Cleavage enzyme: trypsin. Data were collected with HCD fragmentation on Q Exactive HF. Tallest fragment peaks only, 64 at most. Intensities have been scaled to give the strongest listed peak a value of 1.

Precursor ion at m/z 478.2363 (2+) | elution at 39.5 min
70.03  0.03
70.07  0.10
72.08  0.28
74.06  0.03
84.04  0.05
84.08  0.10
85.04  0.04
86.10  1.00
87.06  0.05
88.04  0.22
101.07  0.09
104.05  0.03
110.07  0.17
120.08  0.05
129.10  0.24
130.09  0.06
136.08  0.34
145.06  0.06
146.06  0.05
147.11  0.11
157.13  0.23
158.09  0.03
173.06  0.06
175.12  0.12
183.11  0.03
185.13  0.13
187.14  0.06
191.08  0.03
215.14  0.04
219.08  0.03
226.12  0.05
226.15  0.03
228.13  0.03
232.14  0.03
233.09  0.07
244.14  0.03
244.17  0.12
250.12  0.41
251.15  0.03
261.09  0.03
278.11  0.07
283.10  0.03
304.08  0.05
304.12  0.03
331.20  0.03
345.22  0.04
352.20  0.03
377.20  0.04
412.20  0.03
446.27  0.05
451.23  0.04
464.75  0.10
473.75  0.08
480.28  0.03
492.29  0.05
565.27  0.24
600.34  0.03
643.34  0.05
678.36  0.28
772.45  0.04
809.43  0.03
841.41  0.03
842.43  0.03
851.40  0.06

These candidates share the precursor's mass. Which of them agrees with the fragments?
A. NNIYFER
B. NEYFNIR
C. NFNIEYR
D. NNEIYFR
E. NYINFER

E = NYINFER. Matching the b and y ions to the spectrum gives 3 for A, 2 for B, 2 for C, 2 for D and 6 for E.

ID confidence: secure, 98%
Explained peaks: {"E-H2O immonium": 84.04, "L/I immonium": 86.10, "a1": 87.06, "F immonium": 120.08, "Y immonium": 136.08, "y1-NH3": 158.09, "y1": 175.12, "int IN": 228.13, "a2": 250.12, "b2-NH3": 261.09, "b2": 278.11, "y6-H2O^2": 412.20, "y3": 451.23, "y4": 565.27, "y5": 678.36, "y6": 841.41}